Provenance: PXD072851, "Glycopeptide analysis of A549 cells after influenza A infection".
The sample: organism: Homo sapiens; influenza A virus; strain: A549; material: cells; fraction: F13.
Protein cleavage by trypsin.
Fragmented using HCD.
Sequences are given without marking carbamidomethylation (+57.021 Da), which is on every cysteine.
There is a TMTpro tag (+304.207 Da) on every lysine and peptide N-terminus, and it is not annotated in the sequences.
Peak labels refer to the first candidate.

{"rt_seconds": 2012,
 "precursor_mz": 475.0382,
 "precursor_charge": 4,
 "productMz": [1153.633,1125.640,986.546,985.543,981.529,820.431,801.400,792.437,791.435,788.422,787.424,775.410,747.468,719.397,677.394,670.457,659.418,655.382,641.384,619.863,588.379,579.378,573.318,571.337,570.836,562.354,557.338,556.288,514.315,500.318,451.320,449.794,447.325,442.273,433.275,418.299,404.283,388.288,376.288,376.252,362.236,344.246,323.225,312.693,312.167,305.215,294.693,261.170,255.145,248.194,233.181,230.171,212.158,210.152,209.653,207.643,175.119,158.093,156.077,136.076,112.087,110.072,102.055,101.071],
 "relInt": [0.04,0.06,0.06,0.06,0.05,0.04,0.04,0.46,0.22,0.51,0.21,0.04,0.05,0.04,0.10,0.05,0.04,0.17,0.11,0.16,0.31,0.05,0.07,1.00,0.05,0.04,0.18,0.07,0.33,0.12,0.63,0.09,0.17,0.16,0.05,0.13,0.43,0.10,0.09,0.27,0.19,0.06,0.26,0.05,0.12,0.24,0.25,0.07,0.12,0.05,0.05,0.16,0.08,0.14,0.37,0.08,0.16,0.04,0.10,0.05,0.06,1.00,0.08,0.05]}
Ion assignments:
ion	m/z
immonium E	102.06
immonium H	110.07
immonium R-17	112.09
y2^2	294.69
cleaved tag	305.22
b3^2	344.25
b1	418.30
b5^2	449.79
y1	451.32
b6^2	514.32
b7^2	571.34
y2	588.38
b8^2	619.86
b9^2	655.38
y3	659.42
b3-17	670.46
ID: LIRPNENPAHK - more likely than not; else IIRPNENPAHK - less likely
Observed mass: 1896.124 Da